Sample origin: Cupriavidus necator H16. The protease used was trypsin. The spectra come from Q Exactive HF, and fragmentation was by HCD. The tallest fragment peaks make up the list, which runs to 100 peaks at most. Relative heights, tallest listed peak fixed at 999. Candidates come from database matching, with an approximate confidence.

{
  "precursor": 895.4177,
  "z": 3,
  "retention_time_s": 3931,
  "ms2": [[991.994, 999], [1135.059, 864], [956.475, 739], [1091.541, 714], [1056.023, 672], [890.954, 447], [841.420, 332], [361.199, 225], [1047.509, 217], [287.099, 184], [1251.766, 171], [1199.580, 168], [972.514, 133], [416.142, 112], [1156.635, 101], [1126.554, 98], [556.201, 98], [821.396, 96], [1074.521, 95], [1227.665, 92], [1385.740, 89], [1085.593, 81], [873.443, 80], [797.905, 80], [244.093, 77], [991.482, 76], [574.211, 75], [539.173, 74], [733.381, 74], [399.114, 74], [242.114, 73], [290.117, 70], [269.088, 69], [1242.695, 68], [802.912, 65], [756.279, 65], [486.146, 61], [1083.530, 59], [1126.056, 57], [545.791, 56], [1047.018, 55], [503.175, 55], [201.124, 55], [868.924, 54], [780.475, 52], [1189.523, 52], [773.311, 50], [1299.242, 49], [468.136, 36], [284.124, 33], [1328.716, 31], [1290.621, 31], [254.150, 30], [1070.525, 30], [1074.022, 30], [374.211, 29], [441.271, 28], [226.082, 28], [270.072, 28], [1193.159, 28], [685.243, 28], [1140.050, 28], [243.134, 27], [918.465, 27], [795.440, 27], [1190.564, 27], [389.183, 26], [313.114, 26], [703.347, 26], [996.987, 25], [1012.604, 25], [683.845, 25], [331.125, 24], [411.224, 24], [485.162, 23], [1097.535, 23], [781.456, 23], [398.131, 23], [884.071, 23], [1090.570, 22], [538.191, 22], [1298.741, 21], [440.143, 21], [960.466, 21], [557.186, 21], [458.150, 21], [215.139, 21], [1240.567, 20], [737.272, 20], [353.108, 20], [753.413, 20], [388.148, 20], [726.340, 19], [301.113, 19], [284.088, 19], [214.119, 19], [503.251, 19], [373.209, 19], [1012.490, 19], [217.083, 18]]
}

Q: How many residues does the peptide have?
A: It has 23 residues.

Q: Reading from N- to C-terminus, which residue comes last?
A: It is arginine (R).

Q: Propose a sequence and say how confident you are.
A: DGNESAQAMVSEVFELRPSFEWR (secure, 99%)

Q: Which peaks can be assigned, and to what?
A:
y2 +WR: 361.199
y6: 821.396
y8 +LR: 1090.570
y8(2+): 545.791
y10(2+) +FE: 683.845
y11(2+) +V: 733.381
y12(2+) +E: 797.905
y13(2+) +S: 841.420
y14(2+) +V: 890.954
y15(2+) +M: 956.475
y16(2+) +A: 991.994
y17(2+) +Q: 1056.023
y18(2+) +A: 1091.541
y19(2+) +S: 1135.059
y20(2+) +E: 1199.580
b3 +DGN: 287.099
b4 +E: 416.142
b5 +S: 503.175
b6 +A: 574.211
b8 +QA: 773.311
y7-NH3: 960.466
y17-H2O(2+): 1047.018
y17-NH3(2+): 1047.509
y19-H2O(2+): 1126.056
y19-NH3(2+): 1126.554
y20-H2O(2+): 1190.564
b3-H2O: 269.088
b3-NH3: 270.072
b4-H2O: 398.131
b4-NH3: 399.114
b5-H2O: 485.162
b5-NH3: 486.146
b6-H2O: 556.201
b6-NH3: 557.186
b7-NH3: 685.243
b8-NH3: 756.279
a4: 388.148
int(EL-CO): 215.139
int(ES): 217.083
int(NE-H2O): 226.082
int(EL): 243.134
int(NE): 244.093
int(GNE): 301.113
int(NES-H2O): 313.114
int(NES): 331.125
int(AMVS): 389.183

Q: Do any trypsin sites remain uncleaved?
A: None were missed.

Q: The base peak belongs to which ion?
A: Ion: y16(2+). m/z: 991.994. Corresponds to the last 16 residues (AMVSEVFELRPSFEWR), charge 2+.